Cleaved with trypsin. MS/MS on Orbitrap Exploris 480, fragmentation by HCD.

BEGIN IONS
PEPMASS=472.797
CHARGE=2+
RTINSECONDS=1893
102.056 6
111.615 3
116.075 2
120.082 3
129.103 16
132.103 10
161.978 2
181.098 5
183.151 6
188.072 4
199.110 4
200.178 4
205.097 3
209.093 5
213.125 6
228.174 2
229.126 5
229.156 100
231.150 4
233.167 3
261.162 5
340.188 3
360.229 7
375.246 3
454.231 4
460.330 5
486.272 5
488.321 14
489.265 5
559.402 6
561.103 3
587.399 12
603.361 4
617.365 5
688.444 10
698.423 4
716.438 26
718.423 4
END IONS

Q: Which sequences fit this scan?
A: {"EVFLKVPL": "probable"}

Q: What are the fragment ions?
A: y1 at 132.103 | y2 at 229.156 | b4 at 489.265 | b5 at 617.365 | b6 at 716.438 | b6-H2O at 698.423 | a1 at 102.056 | a6 at 688.444 | internal KV-CO at 200.178 | internal KV at 228.174 | internal FL-CO at 233.167 | internal FL at 261.162 | internal VFL at 360.229 | F immonium at 120.082

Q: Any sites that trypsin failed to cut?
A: 1, namely after K5.

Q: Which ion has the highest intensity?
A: m/z 229.156: y2, the last 2 residues (PL), charge 1+.